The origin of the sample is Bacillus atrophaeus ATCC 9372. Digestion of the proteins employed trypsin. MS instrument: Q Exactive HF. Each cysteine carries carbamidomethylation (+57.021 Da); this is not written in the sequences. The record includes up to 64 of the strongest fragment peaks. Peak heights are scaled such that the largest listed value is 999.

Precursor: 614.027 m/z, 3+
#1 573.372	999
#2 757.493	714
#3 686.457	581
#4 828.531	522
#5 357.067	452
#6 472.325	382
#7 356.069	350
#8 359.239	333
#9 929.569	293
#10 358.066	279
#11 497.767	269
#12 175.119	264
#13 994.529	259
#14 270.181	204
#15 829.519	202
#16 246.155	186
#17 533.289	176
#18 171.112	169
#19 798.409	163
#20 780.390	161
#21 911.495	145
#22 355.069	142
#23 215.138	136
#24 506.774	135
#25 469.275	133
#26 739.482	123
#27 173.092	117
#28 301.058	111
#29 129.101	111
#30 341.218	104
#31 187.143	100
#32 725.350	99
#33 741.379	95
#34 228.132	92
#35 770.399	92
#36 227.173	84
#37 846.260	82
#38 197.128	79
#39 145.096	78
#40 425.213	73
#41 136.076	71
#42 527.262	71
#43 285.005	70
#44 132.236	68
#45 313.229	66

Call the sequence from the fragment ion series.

Taking the precursor at m/z 614.027 with its charge of 3+, we get a neutral mass of 1839.059 Da.

y ladder (C-terminus first), start = water + proton (19.018):
y1 175.119: +156.101 = R
y2 246.155: +71.036 = A
y3 359.239: +113.084 = L/I
y4 472.325: +113.086 = L/I
y5 573.372: +101.047 = T
y6 686.457: +113.085 = L/I
y7 757.493: +71.036 = A
y8 828.531: +71.038 = A
y9 929.569: +101.038 = T
Going from the last y ion to the whole peptide (MH+): 910.50 = a stretch of undetermined residues

b ions, from the N-terminus, starting at a proton (1.007):
b2 171.112: +170.105 = a mass that would fit A + V, or G + L/I
b3 270.181: +99.069 = V
b4 341.218: +71.037 = A
b? 469.275: +128.057 = a mass that would fit Q, or A + G
b? 741.379: +272.104 = a stretch of undetermined residues
b? 798.409: +57.030 = G
b? 911.495: +113.086 = L/I

These singly charged ions give only part of the sequence: {170.105}VA{128.057}{272.104}GLTAALTLLAR. Each L may be isoleucine.

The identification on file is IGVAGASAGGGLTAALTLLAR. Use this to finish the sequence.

170.105: IG, 170.106 by calculation
128.057: GA, 128.059 by calculation
272.104: SAGG, 272.112 by calculation
The peptide's calculated mass is 1839.058 Da.

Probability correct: 0.99
Interpreted peaks:
m/z 573.37: y5
m/z 757.49: y7
m/z 686.46: y6
m/z 828.53: y8
m/z 472.33: y4
m/z 359.24: y3
m/z 929.57: y9
m/z 175.12: y1
m/z 994.53: b13-18
m/z 270.18: b3
m/z 246.16: y2
m/z 171.11: b2
m/z 798.41: b11
m/z 780.39: b11-18
m/z 911.50: b12
m/z 215.14: internal-LT
m/z 469.28: b6
m/z 739.48: y7-18
m/z 173.09: internal-TA
m/z 341.22: b4
m/z 187.14: internal-LT-28
m/z 741.38: b10
m/z 228.13: internal-GVA
m/z 227.17: internal-LL
m/z 197.13: internal-LT-18
m/z 145.10: internal-TA-28